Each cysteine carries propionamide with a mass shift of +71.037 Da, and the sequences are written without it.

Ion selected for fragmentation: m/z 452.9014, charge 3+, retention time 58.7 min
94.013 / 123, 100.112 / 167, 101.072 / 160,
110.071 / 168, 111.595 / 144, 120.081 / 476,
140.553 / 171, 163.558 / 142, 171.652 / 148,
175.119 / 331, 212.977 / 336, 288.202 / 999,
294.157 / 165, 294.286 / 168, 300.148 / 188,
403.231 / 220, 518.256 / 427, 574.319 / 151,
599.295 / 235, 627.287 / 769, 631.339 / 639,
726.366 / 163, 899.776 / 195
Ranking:
  GHVADFVLDDLR: 99%
Modified residues: none
Formula: C60H93N17O19
Matched intensity: 69%
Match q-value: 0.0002
Organism: Bos taurus
Order taken from the database: G1-V3, A4-F6
Annotation:
mz,ion
110.071,Imm-H
120.081,Imm-F
175.119,y1
288.202,y2
294.157,b3
403.231,y3
518.256,y4
599.295,a6
627.287,b6
631.339,y5
726.366,b7

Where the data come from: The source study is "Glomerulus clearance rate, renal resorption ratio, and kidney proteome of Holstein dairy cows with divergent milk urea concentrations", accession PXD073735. The sample is from Bos taurus. Experimental condition: strain: German Holstein; material: kidney cortex and medulla; medium: total mixed ration, 15% crude protein. Enzyme: trypsin. Acquisition was done on Q Exactive HF.